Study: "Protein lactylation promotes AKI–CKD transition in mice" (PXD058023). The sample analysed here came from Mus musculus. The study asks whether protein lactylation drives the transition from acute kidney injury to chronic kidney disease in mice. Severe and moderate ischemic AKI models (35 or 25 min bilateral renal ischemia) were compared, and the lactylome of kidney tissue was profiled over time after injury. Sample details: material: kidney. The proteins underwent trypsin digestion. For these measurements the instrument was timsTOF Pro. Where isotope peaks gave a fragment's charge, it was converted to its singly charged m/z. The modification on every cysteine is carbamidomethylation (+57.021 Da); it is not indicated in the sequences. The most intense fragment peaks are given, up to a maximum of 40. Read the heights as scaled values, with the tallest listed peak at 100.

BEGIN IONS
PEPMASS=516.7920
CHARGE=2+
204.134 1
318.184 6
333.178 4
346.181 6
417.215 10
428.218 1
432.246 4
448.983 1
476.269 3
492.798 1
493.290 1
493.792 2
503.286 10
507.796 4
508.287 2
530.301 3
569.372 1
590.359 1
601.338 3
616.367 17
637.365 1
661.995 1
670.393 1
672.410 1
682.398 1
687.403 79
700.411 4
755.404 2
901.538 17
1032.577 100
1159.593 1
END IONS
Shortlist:
- MK[hydroxyisobutyryl]ALAVEGK | 90%
Modifications: hydroxyisobutyrylation on K2
Backbone bonds with an ion: 7 of 8
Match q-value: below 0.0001
Observed mass: 1031.569 Da
Peak identities: [(204.134, "y2"), (318.184, "a2"), (333.178, "y3"), (346.181, "b2"), (417.215, "b3"), (432.246, "y4"), (503.286, "y5"), (530.301, "b4"), (601.338, "b5"), (616.367, "y6"), (672.410, "a6"), (682.398, "b6-H2O"), (687.403, "y7"), (700.411, "b6"), (901.538, "y8"), (1032.577, "parent")]